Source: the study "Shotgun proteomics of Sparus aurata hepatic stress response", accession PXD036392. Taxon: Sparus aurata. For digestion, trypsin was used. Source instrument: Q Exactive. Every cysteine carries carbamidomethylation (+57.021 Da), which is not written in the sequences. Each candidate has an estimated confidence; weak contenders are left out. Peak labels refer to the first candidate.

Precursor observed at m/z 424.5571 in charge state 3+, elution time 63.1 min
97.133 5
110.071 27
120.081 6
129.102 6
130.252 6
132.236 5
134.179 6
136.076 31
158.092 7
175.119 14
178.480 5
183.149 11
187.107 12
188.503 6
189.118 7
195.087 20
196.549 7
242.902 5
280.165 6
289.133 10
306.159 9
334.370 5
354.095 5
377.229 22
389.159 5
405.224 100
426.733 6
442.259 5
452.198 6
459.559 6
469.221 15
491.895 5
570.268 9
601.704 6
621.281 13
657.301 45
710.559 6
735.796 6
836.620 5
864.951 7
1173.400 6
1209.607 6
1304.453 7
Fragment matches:
y1: 175.119
y2: 306.159
y3: 469.221
y4: 570.268
y5: 657.301
b2: 195.087
b4: 405.224
y1-NH3: 158.092
y2-NH3: 289.133
y3-NH3: 452.198
a4: 377.229
H immonium: 110.071
Y immonium: 136.076
Sequence: HGPIPLSTYMR
Est. probability: 99%
Competing matches: none found
Modifications: none; Chemical formula: C57H90N16O15S; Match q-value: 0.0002; Organism: Sparus aurata